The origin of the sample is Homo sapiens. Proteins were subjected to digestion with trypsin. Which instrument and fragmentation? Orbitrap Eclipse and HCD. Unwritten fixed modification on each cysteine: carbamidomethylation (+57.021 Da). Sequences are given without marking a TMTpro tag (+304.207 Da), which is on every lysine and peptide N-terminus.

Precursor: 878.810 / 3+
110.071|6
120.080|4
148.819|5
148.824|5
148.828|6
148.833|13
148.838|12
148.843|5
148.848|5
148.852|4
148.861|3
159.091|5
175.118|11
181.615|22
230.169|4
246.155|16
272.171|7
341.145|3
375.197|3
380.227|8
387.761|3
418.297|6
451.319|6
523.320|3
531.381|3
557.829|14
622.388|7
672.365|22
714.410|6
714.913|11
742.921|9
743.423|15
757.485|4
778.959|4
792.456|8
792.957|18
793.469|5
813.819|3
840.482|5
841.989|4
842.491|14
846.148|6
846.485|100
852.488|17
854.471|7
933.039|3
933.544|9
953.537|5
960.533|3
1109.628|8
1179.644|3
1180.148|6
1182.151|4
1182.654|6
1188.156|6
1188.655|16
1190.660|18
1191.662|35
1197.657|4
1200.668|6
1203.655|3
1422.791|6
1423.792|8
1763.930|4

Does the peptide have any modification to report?
Yes, the following: phosphorylation on S15.

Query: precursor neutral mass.
The expression (m/z − 1.00728) × 3 evaluates to 2633.408 Da.

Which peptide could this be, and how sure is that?
LLSRPQDALEGVVLS[Phospho]PSLEAR
Estimated confidence: firm
Runners-up: none close

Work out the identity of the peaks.
672.365 (y6) | 246.155 (y2) | 743.423 (b11²⁺ M+1) | 557.829 (b7²⁺) | 175.118 (y1) | 742.921 (b11²⁺) | 1109.628 (y11-H3PO4) | 792.456 (b12²⁺) | 1423.792 (y14-H3PO4 M+1) | 854.471 (y8-H3PO4) | 418.297 (b1) | 1422.791 (y14-H3PO4) | 714.410 (b10²⁺) | 846.148 (precursor-H3PO4³⁺) | 953.537 (y9-H3PO4) | 841.989 (b13²⁺) | 757.485 (b4-NH3) | 933.039 (b15-H3PO4²⁺) | 375.197 (y3) | 531.381 (b2) | 387.761 (b4²⁺) | 341.145 (internal-PQD)

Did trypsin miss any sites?
Missed sites: 0.

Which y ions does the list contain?
y1, y2, y3 and y6.

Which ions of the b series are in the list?
b1, b2, b4, b7, b10, b11, b12 and b13.

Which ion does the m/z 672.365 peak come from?
The signal at m/z 672.365 corresponds to y6, namely the last 6 residues (PSLEAR), charge 1+.